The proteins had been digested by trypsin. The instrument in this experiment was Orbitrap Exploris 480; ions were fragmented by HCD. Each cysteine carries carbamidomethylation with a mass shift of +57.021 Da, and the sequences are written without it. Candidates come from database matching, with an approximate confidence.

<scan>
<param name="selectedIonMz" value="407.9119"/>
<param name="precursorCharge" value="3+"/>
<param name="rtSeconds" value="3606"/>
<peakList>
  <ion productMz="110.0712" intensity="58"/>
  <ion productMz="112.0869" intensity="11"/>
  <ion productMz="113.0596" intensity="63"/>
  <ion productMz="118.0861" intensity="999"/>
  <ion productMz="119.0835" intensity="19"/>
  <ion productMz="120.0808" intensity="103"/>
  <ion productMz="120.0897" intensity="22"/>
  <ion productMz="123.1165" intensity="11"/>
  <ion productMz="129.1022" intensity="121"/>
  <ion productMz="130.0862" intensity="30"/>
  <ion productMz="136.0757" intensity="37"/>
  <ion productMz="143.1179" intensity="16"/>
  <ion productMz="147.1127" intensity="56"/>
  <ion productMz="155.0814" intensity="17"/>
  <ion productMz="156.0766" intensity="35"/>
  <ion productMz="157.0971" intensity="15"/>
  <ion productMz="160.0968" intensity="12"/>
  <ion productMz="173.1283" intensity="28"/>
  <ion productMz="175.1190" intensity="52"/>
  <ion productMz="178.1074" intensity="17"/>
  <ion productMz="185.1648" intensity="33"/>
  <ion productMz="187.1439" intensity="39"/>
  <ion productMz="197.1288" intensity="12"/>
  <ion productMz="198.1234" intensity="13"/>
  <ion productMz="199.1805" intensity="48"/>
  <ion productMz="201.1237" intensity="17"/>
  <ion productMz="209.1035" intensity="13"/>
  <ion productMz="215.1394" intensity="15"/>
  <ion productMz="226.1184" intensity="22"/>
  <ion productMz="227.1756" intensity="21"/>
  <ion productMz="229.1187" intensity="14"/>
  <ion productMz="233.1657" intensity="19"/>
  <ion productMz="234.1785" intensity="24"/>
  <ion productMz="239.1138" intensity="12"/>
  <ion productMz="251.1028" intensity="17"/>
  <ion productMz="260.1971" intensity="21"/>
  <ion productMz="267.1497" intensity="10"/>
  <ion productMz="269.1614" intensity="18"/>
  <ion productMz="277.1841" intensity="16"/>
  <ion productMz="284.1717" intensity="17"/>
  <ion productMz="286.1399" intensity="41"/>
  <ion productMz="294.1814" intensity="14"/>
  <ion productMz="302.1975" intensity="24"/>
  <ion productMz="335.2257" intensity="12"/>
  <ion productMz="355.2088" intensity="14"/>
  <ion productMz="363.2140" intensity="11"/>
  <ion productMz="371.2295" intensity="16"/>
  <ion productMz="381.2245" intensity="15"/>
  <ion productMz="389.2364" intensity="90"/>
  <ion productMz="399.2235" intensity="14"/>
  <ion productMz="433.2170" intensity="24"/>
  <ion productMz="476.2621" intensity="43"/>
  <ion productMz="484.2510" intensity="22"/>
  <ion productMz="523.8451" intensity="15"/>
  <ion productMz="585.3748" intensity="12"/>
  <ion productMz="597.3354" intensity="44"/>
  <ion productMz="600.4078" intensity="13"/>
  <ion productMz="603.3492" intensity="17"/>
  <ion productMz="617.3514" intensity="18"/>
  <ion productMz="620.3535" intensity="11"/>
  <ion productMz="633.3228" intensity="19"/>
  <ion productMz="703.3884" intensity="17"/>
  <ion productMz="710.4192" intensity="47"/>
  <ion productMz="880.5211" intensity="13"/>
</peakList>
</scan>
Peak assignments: 147.11 y1 +K, 284.17 y2 +H, 355.21 y3 +A, 178.11 y3^2+, 484.25 y4 +E, 597.34 y5 +L, 710.42 y6 +L, 880.52 y8 +GI, 294.18 y8^3+, 227.18 b2 +IL, 399.22 b4 +DG, 129.10 y1-H2O, 130.09 y1-NH3, 199.18 a2, 371.23 a4, 110.07 imm H
Shortlist:
  ILDGILLEAHK (0.99)
Elemental formula: C56H96N14O16
Monoisotopic mass: 1220.7129 Da
Precursor mass error: +0.8 ppm
Bonds covered: 9 of 10
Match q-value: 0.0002
Observed mass: 1220.714 Da
Stretches of unproven order: none